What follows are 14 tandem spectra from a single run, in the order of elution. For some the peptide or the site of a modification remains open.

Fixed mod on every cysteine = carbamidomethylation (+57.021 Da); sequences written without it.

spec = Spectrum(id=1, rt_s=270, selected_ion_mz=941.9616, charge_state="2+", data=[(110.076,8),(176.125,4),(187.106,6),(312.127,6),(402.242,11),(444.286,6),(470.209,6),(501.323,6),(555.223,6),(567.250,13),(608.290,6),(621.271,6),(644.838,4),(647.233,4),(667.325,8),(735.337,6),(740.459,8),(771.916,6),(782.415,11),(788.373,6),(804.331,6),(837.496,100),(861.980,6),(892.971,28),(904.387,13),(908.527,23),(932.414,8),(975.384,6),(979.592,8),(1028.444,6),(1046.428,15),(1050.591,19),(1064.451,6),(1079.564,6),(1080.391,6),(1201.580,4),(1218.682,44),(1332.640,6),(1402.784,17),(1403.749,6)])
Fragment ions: y3 +QVR at 402.242, y4 +V at 501.323, y8 at 837.496, y9 +A at 908.527, y11 +AA at 1050.591, y13 +PA at 1218.682, y15 +PS at 1402.784, b12 at 975.384, b13 +A at 1046.428, y17-H3PO4++ at 771.916, b8-H3PO4 at 567.250, b10-H3PO4 at 735.337, precursor-H3PO4++ at 892.971
Suggested sequence: AGGGAS(+79.97)PSPAAAAPPAAVQVR (0.85); another sequence or form (0.15)
Error: -0.6 ppm
Share of listed intensity explained: 63%
Measured neutral mass: 1881.909 Da

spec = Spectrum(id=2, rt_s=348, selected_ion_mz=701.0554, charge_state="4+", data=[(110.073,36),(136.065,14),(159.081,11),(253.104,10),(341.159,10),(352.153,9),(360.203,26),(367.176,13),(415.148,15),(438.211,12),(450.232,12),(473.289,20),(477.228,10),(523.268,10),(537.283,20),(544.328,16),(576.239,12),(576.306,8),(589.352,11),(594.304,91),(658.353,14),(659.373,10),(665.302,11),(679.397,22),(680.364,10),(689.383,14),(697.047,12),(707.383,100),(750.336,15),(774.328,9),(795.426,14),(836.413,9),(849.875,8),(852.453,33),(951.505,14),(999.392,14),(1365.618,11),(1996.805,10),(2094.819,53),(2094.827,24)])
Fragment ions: y4 at 360.203, y5 +L at 473.289, y6 +A at 544.328, y7 +N at 658.353, y8 +H at 795.426, y9 +G at 852.453, y10 +V at 951.505, y19++ at 999.392, y20 +P at 2094.819, y27++ at 1365.618, b4 at 367.176, b5 +A at 438.211, b6 +V at 537.283, b7 +G at 594.304, b8 +L at 707.383, y15-H2O++ at 774.328, y20-H3PO4 at 1996.805, b8-H2O at 689.383, a8 at 679.397, internal PSDD at 415.148, imm H at 110.073
Suggested sequence: AHGTAVGLPSDDDM(+15.99)GNS(+79.97)EVGHNALGAGR (0.60); AHGTAVGLPS(+79.97)DDDM(+15.99)GNSEVGHNALGAGR (0.30)
Same sequence; the site is what is uncertain.
Measured neutral mass: 2800.192 Da

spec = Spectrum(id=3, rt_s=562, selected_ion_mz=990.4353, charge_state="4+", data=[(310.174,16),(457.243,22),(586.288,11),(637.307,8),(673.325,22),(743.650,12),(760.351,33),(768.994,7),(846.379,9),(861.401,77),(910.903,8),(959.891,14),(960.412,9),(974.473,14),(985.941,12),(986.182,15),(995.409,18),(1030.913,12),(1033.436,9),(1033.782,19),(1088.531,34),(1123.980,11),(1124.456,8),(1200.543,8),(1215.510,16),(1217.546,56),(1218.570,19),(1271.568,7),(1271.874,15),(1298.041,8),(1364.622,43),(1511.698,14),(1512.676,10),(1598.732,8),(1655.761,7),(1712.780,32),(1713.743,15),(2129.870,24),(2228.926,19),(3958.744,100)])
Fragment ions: y2 +YK at 310.174, y3 +F at 457.243, y4 +E at 586.288, y5 +S at 673.325, y6 +S at 760.351, y7 +T at 861.401, y8 +L at 974.473, y9 +N at 1088.531, y10 +E at 1217.546, y11 +F at 1364.622, y12 +F at 1511.698, y13 +S at 1598.732, y14 +G at 1655.761, y15 +G at 1712.780, b17++ at 959.891, b18++ +A at 995.409, b19++ +A at 1030.913, b21++ +SV at 1123.980, b25++ at 1298.041, b29+++ at 1033.436, y10-NH3 at 1200.543, b12-H3PO4++ at 637.307, b16-H3PO4++ at 846.379, b17-H3PO4++ at 910.903, b20-H2O at 2129.870, b21-H2O at 2228.926, b24-H2O++ at 1215.510, precursor-H2O++++ at 985.941, precursor-NH3++++ at 986.182
Suggested sequence: RTSS(+79.97)GRVETTTDSESDEAASVGGSFFENLTSSEFYK (0.20); RTS(+79.97)SGRVETTTDSESDEAASVGGSFFENLTSSEFYK (0.20); RTSSGRVETT(+79.97)TDSESDEAASVGGSFFENLTSSEFYK (0.15); RTSSGRVET(+79.97)TTDSESDEAASVGGSFFENLTSSEFYK (0.15); another sequence or form (0.30)
Same sequence; the site is what is uncertain.
Measured neutral mass: 3957.712 Da

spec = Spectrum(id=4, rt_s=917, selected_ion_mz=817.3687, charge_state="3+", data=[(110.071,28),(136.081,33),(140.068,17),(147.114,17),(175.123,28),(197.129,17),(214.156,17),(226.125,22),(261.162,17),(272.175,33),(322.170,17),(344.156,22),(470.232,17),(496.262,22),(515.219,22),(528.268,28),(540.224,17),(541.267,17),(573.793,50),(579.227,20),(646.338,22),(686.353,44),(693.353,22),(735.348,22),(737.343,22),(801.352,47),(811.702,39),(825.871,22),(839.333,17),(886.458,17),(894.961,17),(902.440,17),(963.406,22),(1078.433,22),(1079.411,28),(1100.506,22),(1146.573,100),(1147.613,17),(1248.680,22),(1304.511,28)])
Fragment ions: y2 +PR at 272.175, y5 +QM(+15.99)V at 646.338, y7 +QQ at 902.440, y9 +PF at 1146.573, y9++ at 573.793, y11++ +PQ at 686.353, b11 at 1079.411, b13 +PQ at 1304.511, precursor-NH3+++ at 811.702, internal GSAQ at 344.156
Suggested sequence: S(+79.97)GPGSAQGQQTPQPFQQQM(+15.99)VPR (0.25); SGPGS(+79.97)AQGQQTPQPFQQQM(+15.99)VPR (0.20); SGPGSAQGQQT(+79.97)PQPFQQQM(+15.99)VPR (0.15); another sequence or form (0.40)
Same sequence; the site is what is uncertain.
Measured neutral mass: 2449.084 Da

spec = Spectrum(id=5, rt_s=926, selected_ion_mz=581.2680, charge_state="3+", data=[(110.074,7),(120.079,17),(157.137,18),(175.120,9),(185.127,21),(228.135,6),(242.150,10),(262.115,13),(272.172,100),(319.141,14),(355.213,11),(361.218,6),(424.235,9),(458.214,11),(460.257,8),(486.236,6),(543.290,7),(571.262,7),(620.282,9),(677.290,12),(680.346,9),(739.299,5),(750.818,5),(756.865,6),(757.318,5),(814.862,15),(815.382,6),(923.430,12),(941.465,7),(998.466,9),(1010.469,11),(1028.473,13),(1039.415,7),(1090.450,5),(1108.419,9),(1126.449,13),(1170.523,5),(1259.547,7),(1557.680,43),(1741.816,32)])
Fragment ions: y1 +R at 175.120, y2 +P at 272.172, y9 at 1039.415, y10 +S at 1126.449, y11++ +L at 620.282, y12++ +N at 677.290, y13++ +F at 750.818, y14 +G at 1557.680, y15++ +A at 814.862, b2 +LA at 185.127, b3 +G at 242.150, y3-H3PO4 at 355.213, y5-H3PO4 at 543.290, y6-H3PO4 at 680.346, y10-H3PO4 at 1028.473, b5-NH3 at 486.236, internal NL at 228.135, internal GFN at 319.141, imm H at 110.074, imm F at 120.079
Suggested sequence: LAGFNLSSSSHTST(+79.97)PR (0.75); LAGFNLSSSSHT(+79.97)STPR (0.15)
Same sequence; the site is what is uncertain.
Measured neutral mass: 1740.782 Da

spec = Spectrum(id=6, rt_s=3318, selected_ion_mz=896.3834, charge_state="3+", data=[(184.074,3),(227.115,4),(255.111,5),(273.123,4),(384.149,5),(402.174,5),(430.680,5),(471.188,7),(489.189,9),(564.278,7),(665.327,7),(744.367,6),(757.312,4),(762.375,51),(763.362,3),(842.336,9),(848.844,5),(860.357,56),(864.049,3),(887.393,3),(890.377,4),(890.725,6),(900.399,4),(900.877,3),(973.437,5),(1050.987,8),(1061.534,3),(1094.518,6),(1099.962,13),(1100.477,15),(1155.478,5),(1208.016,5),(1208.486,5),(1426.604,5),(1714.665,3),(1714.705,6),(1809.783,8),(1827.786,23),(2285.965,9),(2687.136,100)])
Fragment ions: y8 at 860.357, y8++ at 430.680, y9 +L at 973.437, y16++ at 900.877, y20++ at 1099.962, y21 +S at 2285.965, y22++ +E at 1208.016, b4 at 273.123, b6 +ES at 489.189, b17 at 1714.705, b18 +L at 1827.786, y6-H3PO4 at 564.278, y7-H3PO4 at 665.327, y8-H3PO4 at 762.375, y8-H2O at 842.336, y11-H3PO4 at 1061.534, y20-H3PO4++ at 1050.987, y21-H3PO4++ at 1094.518, b3-H2O at 184.074, b4-H2O at 255.111, b5-H2O at 384.149, b6-H2O at 471.188, b17-H2O++ at 848.844, b18-H2O at 1809.783, precursor-H2O+++ at 890.377, precursor at 2687.136
Suggested sequence: GGSAESPDSVHNNFEDALPTSGS(+79.97)FGK (0.45); GGSAESPDSVHNNFEDALPTS(+79.97)GSFGK (0.45)
Same sequence; the site is what is uncertain.
Measured neutral mass: 2686.128 Da

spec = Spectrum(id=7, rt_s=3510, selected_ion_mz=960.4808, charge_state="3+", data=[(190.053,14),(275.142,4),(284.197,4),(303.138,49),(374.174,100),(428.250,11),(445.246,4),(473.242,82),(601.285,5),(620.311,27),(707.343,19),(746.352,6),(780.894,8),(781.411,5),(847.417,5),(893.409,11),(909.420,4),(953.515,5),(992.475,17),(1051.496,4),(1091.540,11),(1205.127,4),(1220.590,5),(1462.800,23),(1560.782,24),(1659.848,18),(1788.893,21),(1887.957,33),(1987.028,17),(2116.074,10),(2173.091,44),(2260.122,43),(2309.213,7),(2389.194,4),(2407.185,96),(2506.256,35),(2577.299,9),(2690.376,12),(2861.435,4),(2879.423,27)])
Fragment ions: y4 at 428.250, y8 at 909.420, y10 +AA at 1051.496, y15 at 1560.782, y15++ at 780.894, y16 +V at 1659.848, y17 +E at 1788.893, y18 +V at 1887.957, y19 +V at 1987.028, y20 +E at 2116.074, y21 +G at 2173.091, y22 +S at 2260.122, y23 +F at 2407.185, y24 +V at 2506.256, y25 +A at 2577.299, y26 +L at 2690.376, b1 +(+42.01)-M(+15.99) at 190.053, b2 +L at 303.138, b3 +A at 374.174, b4 +V at 473.242, b5 +F at 620.311, b6 +S at 707.343, b8 +GE at 893.409, b9 +V at 992.475, b10 +V at 1091.540, b11 +E at 1220.590, y10-H3PO4 at 953.515, y15-H3PO4 at 1462.800, y23-H3PO4 at 2309.213, y23-H2O at 2389.194, b7-H2O at 746.352, a2 at 275.142, a4 at 445.246, precursor at 2879.423, internal LAV at 284.197
Suggested sequence: (+42.01)-M(+15.99)LAVFSGEVVEVPAELVAAGSRT(+79.97)PSPK (0.65); (+42.01)-M(+15.99)LAVFSGEVVEVPAELVAAGS(+79.97)RTPSPK (0.25); (+42.01)-M(+15.99)LAVFSGEVVEVPAELVAAGSRTPS(+79.97)PK (0.05)
Same sequence; the site is what is uncertain.
Measured neutral mass: 2878.421 Da

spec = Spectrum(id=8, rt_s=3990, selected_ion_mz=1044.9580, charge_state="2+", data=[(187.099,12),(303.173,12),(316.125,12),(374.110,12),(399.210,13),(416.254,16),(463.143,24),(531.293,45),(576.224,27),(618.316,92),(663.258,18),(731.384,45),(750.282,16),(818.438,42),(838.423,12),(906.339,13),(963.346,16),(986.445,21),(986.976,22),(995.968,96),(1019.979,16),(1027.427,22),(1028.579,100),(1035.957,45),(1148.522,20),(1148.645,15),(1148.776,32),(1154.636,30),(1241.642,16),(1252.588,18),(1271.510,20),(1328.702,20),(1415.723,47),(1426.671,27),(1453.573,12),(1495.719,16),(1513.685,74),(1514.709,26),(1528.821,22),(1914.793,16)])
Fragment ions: y2 +QR at 303.173, y3 +L at 416.254, y4 +D at 531.293, y5 +S at 618.316, y7 +SL at 818.438, y9 +PL at 1028.579, y11 +GS(+79.97) at 1252.588, y13 +SS at 1426.671, y14 +S at 1513.685, b4 at 463.143, b5 +I at 576.224, b6 +S at 663.258, b12 at 1271.510, b18 at 1914.793, y11-H3PO4 at 1154.636, y12-H3PO4 at 1241.642, y13-H3PO4 at 1328.702, y14-H3PO4 at 1415.723, y15-H3PO4 at 1528.821, y16-H3PO4++ at 838.423, b14-H2O at 1453.573, precursor-H3PO4++ at 995.968, precursor-H2O++ at 1035.957
Suggested sequence: ADEM(+15.99)ISSSGS(+79.97)PLSLSDLQR (0.98)
Error: -3.2 ppm
Share of listed intensity explained: 72%
Measured neutral mass: 2087.901 Da

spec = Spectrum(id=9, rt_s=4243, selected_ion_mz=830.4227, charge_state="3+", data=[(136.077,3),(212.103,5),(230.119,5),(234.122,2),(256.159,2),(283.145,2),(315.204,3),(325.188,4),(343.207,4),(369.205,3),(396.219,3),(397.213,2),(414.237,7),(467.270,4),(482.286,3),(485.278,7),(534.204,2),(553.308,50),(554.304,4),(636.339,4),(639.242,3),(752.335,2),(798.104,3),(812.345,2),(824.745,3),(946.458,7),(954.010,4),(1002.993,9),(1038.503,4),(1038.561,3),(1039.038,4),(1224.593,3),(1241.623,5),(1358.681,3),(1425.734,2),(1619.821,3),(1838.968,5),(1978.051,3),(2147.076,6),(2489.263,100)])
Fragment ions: y5 at 553.308, y12 at 1358.681, y14 +FN at 1619.821, y17++ +SNA at 946.458, y18++ +L at 1002.993, y19++ +A at 1038.503, y20 +A at 2147.076, b5 at 414.237, b6 +A at 485.278, y6-H3PO4 at 636.339, y18-H3PO4++ at 954.010, y19-H3PO4 at 1978.051, b3-H2O at 212.103, b4-H2O at 325.188, b5-H2O at 396.219, b6-H2O at 467.270, b19-H3PO4 at 1838.968, precursor-NH3+++ at 824.745, precursor at 2489.263
Suggested sequence: ASALAALSNAFNPSSKPKT(+79.97)PPPSR (0.75); ASALAALSNAFNPSS(+79.97)KPKTPPPSR (0.10); another sequence or form (0.15)
Same sequence; the site is what is uncertain.
Measured neutral mass: 2488.246 Da

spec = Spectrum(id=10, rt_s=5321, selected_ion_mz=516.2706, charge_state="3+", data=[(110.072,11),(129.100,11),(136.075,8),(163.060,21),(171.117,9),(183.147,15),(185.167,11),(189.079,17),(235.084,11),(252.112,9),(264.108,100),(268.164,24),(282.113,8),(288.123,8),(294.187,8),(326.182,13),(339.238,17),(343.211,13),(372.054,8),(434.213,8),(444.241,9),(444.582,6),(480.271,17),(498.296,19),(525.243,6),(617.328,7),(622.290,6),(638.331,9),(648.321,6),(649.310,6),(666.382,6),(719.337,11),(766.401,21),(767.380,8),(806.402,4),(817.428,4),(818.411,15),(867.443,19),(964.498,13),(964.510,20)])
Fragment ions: y3 +PAR at 343.211, y4 +H at 480.271, y6 +SA at 638.331, y7 +Q at 766.401, y8 +T at 867.443, y9 +P at 964.498, y12++ +LGV at 617.328, y3-NH3 at 326.182, internal PLG at 268.164, imm H at 110.072
Suggested sequence: ESPLGVPTQSAHPAR (0.99)
Error: +0.0 ppm
Share of listed intensity explained: 27%
Measured neutral mass: 1545.790 Da

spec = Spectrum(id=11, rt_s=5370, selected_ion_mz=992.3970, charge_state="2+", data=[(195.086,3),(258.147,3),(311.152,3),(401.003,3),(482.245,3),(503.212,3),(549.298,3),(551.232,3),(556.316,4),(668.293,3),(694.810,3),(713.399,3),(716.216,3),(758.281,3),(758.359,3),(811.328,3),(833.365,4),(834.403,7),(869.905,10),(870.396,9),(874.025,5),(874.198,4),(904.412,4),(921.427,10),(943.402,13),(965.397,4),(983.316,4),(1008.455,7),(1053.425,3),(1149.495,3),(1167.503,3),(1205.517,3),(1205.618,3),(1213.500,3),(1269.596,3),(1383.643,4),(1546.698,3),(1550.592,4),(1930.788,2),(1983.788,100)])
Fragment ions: y8 at 834.403, y9 +S at 921.427, y10 +S at 1008.455, y16 at 1550.592, y17++ +A at 811.328, y9-NH3 at 904.412, b6-H3PO4 at 503.212, b12-H3PO4 at 965.397, precursor-H3PO4++ at 943.402, precursor at 1983.788
Suggested sequence: TSSSAS(+79.97)GGGGFSSGGGNNM(+15.99)LR (0.85); another sequence or form (0.15)
Error: +0.3 ppm
Share of listed intensity explained: 59%
Measured neutral mass: 1982.779 Da

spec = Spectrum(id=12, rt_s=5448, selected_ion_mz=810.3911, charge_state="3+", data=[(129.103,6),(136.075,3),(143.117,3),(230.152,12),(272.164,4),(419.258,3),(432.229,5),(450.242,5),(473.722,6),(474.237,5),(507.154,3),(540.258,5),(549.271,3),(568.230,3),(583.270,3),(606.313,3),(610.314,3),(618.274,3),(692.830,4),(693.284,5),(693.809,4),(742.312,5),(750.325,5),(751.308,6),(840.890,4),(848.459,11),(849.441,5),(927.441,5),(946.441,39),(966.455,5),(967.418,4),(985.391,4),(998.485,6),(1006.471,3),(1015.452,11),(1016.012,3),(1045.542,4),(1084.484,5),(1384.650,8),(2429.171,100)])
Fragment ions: y6 at 750.325, y8 +PV at 946.441, y8++ at 473.722, y19++ at 1015.452, b3 +VAT at 272.164, b11++ at 549.271, b14 +ASE at 1384.650, b14++ at 692.830, y1-H2O at 129.103, y4-H3PO4 at 450.242, y8-H3PO4 at 848.459, y19-H3PO4++ at 966.455, y19-H2O++ at 1006.471, b21-H2O++ at 1084.484, a2 at 143.117, internal PPTSEA at 583.270
Suggested sequence: VATKPPTSEADASEVPVTTHS(+79.97)PK (0.85); another sequence or form (0.15)
Error: -0.3 ppm
Share of listed intensity explained: 37%
Measured neutral mass: 2428.151 Da

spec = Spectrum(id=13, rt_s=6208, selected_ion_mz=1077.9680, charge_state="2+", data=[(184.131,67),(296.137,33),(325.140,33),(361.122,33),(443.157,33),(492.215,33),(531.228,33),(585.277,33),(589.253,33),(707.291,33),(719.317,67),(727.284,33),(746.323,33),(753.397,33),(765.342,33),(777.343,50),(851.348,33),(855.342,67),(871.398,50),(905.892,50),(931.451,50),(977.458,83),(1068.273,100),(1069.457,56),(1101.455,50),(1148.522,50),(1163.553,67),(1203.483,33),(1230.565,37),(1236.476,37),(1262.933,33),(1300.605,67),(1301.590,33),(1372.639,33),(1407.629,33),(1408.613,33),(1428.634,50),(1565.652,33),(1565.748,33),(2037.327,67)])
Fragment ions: y8 at 977.458, y9 +W at 1163.553, y10 +H at 1300.605, y12 +GA at 1428.634, y13 +H at 1565.748, b6 at 727.284, b8 +GA at 855.342, precursor-NH3++ at 1069.457
Suggested sequence: NCVSEHGAHWTAGYCHLR (0.90)
Error: -2.7 ppm
Share of listed intensity explained: 25%
Measured neutral mass: 2153.921 Da

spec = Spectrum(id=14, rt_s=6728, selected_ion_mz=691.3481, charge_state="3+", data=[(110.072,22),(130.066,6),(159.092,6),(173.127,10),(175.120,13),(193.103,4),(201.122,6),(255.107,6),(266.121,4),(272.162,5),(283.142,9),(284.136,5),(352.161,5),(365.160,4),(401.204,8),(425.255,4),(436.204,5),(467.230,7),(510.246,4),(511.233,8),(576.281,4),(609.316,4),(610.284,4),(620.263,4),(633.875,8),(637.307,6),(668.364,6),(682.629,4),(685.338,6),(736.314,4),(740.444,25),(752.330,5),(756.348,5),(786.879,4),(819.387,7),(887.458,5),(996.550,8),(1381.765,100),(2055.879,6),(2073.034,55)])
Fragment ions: y1 +R at 175.120, y7 at 740.444, y14++ at 786.879, b2 +SL at 201.122, b3 +A at 272.162, b4 +E at 401.204, a2 at 173.127, precursor-H2O+++ at 685.338, internal PGQ at 283.142, imm H at 110.072
Suggested sequence: SLAEVHSTSPRS(+79.97)PGQLAVR (0.60); SLAEVHSTS(+79.97)PRSPGQLAVR (0.20); SLAEVHS(+79.97)TSPRSPGQLAVR (0.10); another sequence or form (0.10)
Same sequence; the site is what is uncertain.
Measured neutral mass: 2071.022 Da

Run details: Embryos from imbibed half-grains were extracted in 8 M urea, digested with Lys-C and trypsin, and SDB-XC desalted. Phosphopeptides were enriched by HAMMOC titania tips and analysed by LC-MS/MS on a TripleTOF 5600. Experimental condition: organism: Hordeum vulgare; strain: Golden Promise; material: embryo; extract: phosphopeptide enrichment (HAMMOC, titania). The sample was digested using trypsin. Instrument: TripleTOF 5600.